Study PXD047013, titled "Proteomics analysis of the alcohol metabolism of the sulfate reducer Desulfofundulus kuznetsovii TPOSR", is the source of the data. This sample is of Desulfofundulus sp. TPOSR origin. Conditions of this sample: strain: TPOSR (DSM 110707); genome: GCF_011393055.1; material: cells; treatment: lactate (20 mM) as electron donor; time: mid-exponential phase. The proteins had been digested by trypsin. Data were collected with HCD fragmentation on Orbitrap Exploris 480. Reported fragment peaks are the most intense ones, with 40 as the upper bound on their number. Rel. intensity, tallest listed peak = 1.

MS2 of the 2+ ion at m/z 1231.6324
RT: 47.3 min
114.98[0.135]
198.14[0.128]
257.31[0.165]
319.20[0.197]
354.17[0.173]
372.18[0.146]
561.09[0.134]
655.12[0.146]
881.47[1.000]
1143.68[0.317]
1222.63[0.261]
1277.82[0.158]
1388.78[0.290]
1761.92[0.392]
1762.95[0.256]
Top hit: EIELTDPFENMGAQLVKEVATK, probability 60%
Ions assigned: y3 at 319.20 | y11 at 1143.68 | y13 at 1388.78 | y16 at 1761.92 | y16++ at 881.47 | b3 at 372.18 | b3-H2O at 354.17 | precursor-H2O++ at 1222.63